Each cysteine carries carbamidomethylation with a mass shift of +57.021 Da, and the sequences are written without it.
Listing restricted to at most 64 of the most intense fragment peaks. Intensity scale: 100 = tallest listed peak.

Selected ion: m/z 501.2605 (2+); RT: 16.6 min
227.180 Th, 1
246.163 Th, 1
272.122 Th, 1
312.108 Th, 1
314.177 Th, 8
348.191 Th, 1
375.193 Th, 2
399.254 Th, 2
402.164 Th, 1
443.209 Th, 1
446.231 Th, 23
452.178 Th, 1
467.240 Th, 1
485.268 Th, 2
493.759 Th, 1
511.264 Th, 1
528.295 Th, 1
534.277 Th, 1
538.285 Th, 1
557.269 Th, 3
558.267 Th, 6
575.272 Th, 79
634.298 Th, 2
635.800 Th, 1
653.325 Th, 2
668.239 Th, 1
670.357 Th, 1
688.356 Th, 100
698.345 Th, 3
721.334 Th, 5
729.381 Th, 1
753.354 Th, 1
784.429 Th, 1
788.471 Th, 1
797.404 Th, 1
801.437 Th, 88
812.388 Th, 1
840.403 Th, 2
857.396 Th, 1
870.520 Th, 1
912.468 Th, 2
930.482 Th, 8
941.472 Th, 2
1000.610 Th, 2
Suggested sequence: AELLEAEAR
Probability correct: 99%
Share of listed intensity explained: 83%
Protein match: Cwf15/Cwc15 cell cycle control protein (PDIGIT_LOCUS10433, A0A9W4UME5)
Species: Periconia digitata
Observed mass: 1000.506 Da
Residues the ladder does not order: E7-R9
Marked peaks: 272.12: internal AEA, 375.19: y3, 443.21: internal LEAE, 446.23: y4, 538.29: b5-H2O, 575.27: y5, 688.36: y6, 801.44: y7, 912.47: y8-H2O, 930.48: y8

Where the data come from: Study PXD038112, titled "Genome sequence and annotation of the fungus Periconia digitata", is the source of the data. The sample under study is from Periconia digitata. Experimental condition: strain: Y3 (CNCM I-4278); material: mycelium. Digestion enzyme: trypsin. Data were collected on timsTOF Pro.